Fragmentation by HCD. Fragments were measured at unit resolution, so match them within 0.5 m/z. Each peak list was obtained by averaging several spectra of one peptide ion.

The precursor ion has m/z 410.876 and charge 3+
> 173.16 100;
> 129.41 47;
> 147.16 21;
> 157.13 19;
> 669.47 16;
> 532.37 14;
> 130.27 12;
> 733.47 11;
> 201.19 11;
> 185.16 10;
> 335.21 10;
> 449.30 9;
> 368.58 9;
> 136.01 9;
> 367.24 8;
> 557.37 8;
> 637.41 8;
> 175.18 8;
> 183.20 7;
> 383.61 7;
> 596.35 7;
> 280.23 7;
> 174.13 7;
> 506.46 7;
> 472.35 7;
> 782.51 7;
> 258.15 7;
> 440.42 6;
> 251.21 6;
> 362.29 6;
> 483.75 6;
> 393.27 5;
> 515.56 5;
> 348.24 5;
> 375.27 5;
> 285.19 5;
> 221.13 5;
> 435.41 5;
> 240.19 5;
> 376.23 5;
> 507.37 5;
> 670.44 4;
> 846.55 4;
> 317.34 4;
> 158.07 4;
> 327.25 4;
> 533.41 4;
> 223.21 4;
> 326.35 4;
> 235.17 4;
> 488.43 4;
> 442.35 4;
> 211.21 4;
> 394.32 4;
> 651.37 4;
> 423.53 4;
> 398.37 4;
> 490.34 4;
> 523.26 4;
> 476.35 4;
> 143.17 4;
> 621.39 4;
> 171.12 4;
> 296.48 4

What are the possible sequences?
SLSPLHM(ox)SSQK
Assignment confidence: firm, 99%

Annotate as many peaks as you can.
- 147.16: y1
- 362.29: y3
- 449.30: y4
- 596.35: y5
- 733.47: y6
- 846.55: y7
- 472.35: y8++
- 201.19: b2
- 782.51: b7
- 435.41: b8++
- 258.15: y2-NH3
- 183.20: b2-H2O
- 173.16: a2
- 367.24: y6++ or b4-H2O